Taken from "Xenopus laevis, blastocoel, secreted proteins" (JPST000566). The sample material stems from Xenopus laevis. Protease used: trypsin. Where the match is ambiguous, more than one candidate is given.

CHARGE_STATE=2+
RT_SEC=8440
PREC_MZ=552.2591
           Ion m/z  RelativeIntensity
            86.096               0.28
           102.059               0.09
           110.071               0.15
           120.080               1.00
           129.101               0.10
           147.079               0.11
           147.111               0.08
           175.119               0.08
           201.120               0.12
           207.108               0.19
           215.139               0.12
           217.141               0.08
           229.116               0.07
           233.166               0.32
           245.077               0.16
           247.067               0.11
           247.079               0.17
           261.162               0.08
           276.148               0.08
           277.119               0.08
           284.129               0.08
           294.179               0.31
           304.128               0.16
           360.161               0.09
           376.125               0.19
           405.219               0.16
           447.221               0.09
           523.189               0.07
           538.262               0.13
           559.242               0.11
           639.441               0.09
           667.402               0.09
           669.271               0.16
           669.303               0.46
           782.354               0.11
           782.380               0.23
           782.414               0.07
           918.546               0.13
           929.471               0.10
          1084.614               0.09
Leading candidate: SSFIMDEFK
Match confidence: 99%
Alternative assignments: none close
PTMs: none
Calculated monoisotopic mass: 1102.5005 Da
Error: +2.9 ppm
Share of listed intensity explained: 68%
Bonds covered: 6 of 8
Measured neutral mass: 1102.504 Da
Matched peaks: y1 (147.111), y2 (294.179), y4 (538.262), y5 (669.303), y6 (782.380), y7 (929.471), y1-H2O (129.101), y3-H2O (405.219), b3-H2O (304.128), a2 (147.079), FI-CO internal (233.166), DE internal (245.077), MD internal (247.079), FI internal (261.162), EF internal (277.119), IMD internal (360.161), MDE internal (376.125), MDEF internal (523.189), imm L/I (86.096), imm E (102.059), imm F (120.080)